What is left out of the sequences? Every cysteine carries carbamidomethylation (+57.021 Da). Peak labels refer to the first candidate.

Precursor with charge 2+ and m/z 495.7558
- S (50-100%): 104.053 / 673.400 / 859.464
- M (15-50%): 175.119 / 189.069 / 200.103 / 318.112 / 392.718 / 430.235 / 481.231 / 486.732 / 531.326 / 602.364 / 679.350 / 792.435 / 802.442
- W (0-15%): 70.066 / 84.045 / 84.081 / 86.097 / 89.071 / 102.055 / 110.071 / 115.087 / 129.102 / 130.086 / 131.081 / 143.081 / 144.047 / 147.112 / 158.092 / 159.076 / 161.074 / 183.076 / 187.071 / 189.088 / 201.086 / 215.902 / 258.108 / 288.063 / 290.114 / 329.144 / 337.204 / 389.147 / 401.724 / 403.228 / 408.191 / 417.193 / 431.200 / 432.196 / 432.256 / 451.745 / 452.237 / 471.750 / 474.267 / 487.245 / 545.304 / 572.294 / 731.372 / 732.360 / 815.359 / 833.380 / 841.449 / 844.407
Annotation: 84.045 (immonium E-H2O) | 84.081 (immonium K-NH3) | 102.055 (immonium E) | 104.053 (immonium M) | 115.087 (internal AA-CO) | 129.102 (y1-H2O) | 130.086 (y1-NH3) | 143.081 (internal AA) | 147.112 (y1) | 159.076 (internal GE-CO) | 161.074 (a2) | 183.076 (internal EA-H2O) | 187.071 (internal GE) | 189.069 (b2) | 201.086 (internal EA) | 258.108 (internal GEA) | 290.114 (a3) | 318.112 (b3) | 329.144 (internal GEAA) | 337.204 (y6^2) | 389.147 (b4) | 392.718 (y7-H2O^2) | 401.724 (y7^2) | 430.235 (y8^2) | 432.256 (y3) | 487.245 (precursor-NH3^2) | 531.326 (y4) | 602.364 (y5) | 673.400 (y6) | 802.442 (y7) | 841.449 (y8-H2O) | 844.407 (b8) | 859.464 (y8)
Putative IDs:
1) MGEAAVREK - secure
Monoisotopic mass: 989.4964 Da; Precursor error: +0.6 ppm; Matched intensity: 70%; Protein: succinate dehydrogenase (sdhA, Q0RE27); Neutral mass: 989.497 Da; Residues the ladder does not order: R7-E8

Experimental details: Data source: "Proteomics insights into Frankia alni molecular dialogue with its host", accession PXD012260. The sample originates from Frankia alni ACN14a. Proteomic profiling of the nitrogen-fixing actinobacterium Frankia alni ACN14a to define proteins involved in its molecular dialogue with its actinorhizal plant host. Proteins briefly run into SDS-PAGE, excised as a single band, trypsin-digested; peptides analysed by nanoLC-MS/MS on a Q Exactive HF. Proteins were proteolysed with trypsin.